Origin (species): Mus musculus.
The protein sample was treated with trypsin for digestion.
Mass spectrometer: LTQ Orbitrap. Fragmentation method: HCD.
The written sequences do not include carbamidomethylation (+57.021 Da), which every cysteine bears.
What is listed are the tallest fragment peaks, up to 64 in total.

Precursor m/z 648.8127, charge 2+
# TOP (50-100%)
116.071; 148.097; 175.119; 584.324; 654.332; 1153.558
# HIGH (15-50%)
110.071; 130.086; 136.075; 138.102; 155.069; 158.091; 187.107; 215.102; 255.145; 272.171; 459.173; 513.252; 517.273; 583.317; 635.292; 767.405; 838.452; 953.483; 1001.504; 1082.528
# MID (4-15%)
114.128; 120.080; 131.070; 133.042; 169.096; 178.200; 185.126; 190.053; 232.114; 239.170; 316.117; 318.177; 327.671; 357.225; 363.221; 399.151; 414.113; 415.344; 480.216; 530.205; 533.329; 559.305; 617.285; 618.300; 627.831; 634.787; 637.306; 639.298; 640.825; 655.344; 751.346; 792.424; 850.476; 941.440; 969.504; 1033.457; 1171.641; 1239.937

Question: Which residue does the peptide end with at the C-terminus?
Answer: Arginine, symbol R.

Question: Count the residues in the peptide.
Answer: Length: 11 residues.

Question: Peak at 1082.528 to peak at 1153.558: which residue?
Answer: The residue mass of alanine (A) is 71.037, which matches the gap of 71.030.

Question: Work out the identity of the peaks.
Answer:
110.07  imm(H)
116.07  a1
158.09  y1-NH3
175.12  y1
187.11  a2
215.10  b2
316.12  internal AED
327.67  y5²⁺
459.17  b4
517.27  y4
530.21  b5
637.31  y5-NH3
654.33  y5
767.41  y6
838.45  y7
953.48  y8
1082.53  y9
1153.56  y10

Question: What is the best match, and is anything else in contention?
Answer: {"(me2)-DAEDALHNLDR": "90%"}